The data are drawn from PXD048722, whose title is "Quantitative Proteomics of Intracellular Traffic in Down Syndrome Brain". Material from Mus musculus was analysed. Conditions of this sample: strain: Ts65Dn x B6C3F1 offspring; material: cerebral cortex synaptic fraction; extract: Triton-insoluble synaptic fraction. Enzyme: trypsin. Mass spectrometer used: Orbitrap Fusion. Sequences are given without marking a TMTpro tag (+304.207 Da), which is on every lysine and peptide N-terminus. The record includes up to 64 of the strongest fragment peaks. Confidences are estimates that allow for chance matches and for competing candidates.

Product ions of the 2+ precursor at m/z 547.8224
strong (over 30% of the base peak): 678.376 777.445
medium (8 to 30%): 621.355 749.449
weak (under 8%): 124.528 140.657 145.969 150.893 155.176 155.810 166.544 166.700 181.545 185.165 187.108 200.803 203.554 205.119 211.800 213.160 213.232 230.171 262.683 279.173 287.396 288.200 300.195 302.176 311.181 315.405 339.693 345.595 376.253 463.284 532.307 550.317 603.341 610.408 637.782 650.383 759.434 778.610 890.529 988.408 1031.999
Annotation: 205.12 [y2 +VS], 376.25 [b1 +A], 463.28 [b2 +S], 550.32 [b3 +S], 621.36 [b4 +A], 678.38 [b5 +G], 777.45 [b6 +V], 890.53 [b7 +L], 187.11 [y2-H2O], 300.20 [y3-H2O], 532.31 [b3-H2O], 603.34 [b4-H2O], 759.43 [b6-H2O], 650.38 [a5], 749.45 [a6], 185.17 [VL-CO internal], 213.16 [VL internal]
Best hit: ASSAGVLVS
Estimated probability: 99%
Lower-ranked matches: none close
Calculated mass: 1093.6304 Da | Mass error: -0.1 ppm | Share of listed intensity explained: 81% | Cleavages seen: 7 of 8 | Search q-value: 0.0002 | Source protein: Prefoldin subunit 2 (Pfdn2, O70591) | Species: Mus musculus | Observed mass: 1093.630 Da | Order not shown by the fragments: V8-S9